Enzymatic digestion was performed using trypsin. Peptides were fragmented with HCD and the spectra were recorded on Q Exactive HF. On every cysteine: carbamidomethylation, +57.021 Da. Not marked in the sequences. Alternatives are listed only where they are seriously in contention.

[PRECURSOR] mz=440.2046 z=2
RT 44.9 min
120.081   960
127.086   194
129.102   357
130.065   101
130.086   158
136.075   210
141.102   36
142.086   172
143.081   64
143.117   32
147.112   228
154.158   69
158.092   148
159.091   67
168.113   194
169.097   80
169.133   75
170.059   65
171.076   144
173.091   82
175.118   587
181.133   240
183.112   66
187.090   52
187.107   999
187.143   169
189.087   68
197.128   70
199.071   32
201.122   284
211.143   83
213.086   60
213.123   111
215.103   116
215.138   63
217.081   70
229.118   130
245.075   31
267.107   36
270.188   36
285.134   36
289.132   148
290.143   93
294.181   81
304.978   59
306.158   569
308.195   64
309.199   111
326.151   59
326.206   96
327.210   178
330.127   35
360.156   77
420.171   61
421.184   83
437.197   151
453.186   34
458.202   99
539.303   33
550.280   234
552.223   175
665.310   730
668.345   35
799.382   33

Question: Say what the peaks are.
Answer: 175.118 y1, 306.158 y2, 437.197 y3, 550.280 y4, 665.310 y5, 215.103 b2, 330.127 b3, 158.092 y1-NH3, 289.132 y2-NH3, 420.171 y3-NH3, 187.107 a2, 360.156 internal-DIM

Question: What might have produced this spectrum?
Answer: DVDIMMR (very high)

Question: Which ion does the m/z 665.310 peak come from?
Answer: m/z 665.310 = y5; the last 5 residues (DIMMR), charge 1+.

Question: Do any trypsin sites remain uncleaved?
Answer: None.